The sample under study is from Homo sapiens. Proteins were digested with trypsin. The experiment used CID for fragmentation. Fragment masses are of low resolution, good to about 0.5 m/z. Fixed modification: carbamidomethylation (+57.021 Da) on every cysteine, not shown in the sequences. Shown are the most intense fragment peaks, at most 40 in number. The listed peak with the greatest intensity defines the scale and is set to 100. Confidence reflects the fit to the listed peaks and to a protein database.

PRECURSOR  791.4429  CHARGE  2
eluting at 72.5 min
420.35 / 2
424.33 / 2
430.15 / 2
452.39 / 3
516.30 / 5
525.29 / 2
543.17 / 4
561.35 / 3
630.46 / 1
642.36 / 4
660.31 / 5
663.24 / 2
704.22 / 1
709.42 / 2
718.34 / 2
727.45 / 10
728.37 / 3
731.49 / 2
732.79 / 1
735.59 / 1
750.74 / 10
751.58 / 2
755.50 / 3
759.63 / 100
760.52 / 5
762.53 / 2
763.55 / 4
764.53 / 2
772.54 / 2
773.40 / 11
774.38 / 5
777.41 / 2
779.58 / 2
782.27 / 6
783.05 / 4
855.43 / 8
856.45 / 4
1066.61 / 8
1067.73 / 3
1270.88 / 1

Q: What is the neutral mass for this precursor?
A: Taking the proton mass 1.00728 off the m/z and then multiplying by 2 gives 1580.871 Da.

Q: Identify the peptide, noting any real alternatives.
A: RM[Oxidation]VIPNQPPLTATK
Reliability: very strong

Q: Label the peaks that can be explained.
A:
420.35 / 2 [?]
424.33 / 2 [?]
430.15 / 2 [?]
452.39 / 3 [?]
516.30 / 5 [?]
525.29 / 2 [?]
543.17 / 4 [?]
561.35 / 3 [?]
630.46 / 1 [y6]
642.36 / 4 [?]
660.31 / 5 [?]
663.24 / 2 [?]
704.22 / 1 [?]
709.42 / 2 [?]
718.34 / 2 [?]
727.45 / 10 [b6 or y7]
728.37 / 3 [?]
731.49 / 2 [?]
732.79 / 1 [?]
735.59 / 1 [?]
750.74 / 10 [?]
751.58 / 2 [?]
755.50 / 3 [?]
759.63 / 100 [?]
760.52 / 5 [?]
762.53 / 2 [?]
763.55 / 4 [?]
764.53 / 2 [?]
772.54 / 2 [?]
773.40 / 11 [?]
774.38 / 5 [?]
777.41 / 2 [?]
779.58 / 2 [?]
782.27 / 6 [?]
783.05 / 4 [?]
855.43 / 8 [b7 or y8]
856.45 / 4 [?]
1066.61 / 8 [y10]
1067.73 / 3 [y10 13C]
1270.88 / 1 [?]

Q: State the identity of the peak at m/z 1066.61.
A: m/z: 1066.61 | Ion: y10 | Description: the last 10 residues (PNQPPLTATK), charge 1+